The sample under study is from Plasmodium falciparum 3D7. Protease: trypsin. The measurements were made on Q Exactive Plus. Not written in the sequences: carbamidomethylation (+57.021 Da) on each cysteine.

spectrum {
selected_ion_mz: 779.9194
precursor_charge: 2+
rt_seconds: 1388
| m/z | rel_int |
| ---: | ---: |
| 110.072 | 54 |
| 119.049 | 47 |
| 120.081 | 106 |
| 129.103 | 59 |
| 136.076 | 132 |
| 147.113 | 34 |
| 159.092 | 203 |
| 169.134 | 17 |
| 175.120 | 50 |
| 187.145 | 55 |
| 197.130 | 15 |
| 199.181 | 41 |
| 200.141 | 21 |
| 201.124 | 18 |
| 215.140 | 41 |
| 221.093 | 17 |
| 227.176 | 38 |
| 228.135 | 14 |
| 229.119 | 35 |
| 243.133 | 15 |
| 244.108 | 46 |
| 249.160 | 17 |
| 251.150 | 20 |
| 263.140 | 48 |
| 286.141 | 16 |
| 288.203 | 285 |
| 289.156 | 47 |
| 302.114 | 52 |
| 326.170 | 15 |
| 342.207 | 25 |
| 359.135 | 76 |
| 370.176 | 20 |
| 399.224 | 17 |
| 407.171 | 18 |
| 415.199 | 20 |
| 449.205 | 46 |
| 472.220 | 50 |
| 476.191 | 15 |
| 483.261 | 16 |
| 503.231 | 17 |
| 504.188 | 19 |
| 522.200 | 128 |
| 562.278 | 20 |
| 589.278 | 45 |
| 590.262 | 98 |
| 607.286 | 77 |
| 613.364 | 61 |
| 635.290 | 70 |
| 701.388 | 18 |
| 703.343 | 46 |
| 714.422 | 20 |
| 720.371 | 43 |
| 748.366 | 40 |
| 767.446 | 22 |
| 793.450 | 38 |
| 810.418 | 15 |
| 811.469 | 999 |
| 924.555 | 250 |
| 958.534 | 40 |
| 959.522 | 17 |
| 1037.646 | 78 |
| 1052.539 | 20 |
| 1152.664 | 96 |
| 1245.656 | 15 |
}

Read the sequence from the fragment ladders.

The precursor, m/z 779.9194 with charge state 2+, has neutral mass 1557.824 Da.

The y-ion series, read from the C-terminus, with a start of 19.018 (water plus a proton):
y1 175.120: +156.102 = R
y2 288.203: +113.083 = L/I
y(n) 613.364: +325.161 = unidentified residues
y(n) 714.422: +101.058 = T
y(n) 811.469: +97.047 = P
y(n) 924.555: +113.086 = L/I
y(n) 1037.646: +113.091 = L/I
y(n) 1152.664: +115.018 = D
From the last y ion to the intact peptide (MH+): 406.17 = unidentified residues

b series, N-terminal end first, starting from the mass of a proton (1.007):
b2 221.093: +220.086 = a gap (could be G + Y, in either order)
b3 407.171: +186.078 = W
b4 522.200: +115.029 = D
b5 635.290: +113.090 = L/I
b6 748.366: +113.076 = L/I

Partial sequence: [gap 220.086]WDLLPT[gap 325.161]LR. L is written for L/I.

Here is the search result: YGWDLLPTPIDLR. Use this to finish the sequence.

The gap of 220.086 is YG, calculated 220.085.
The gap of 325.161 is PID, calculated 325.164.
Whole peptide: calculated 1557.819 Da, measured 1557.824.

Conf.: near certain, 99%
Explained peaks: imm. Y = 136.076 | imm. W = 159.092 | y1 = 175.120 | int LL-CO = 199.181 | int DL-CO = 201.124 | b2 = 221.093 | int LL = 227.176 | int DL = 229.119 | int GW = 244.108 | y2 = 288.203 | int WD = 302.114 | int PID = 326.170 | int GWD = 359.135 | b3 = 407.171 | int WDL = 415.199 | int GWDL = 472.220 | b4-H2O = 504.188 | b4 = 522.200 | a5 = 607.286 | y5 = 613.364 | b5 = 635.290 | y6 = 714.422 | a6 = 720.371 | b6 = 748.366 | y7-H2O = 793.450 | y7 = 811.469 | y8 = 924.555 | y9 = 1037.646 | y10 = 1152.664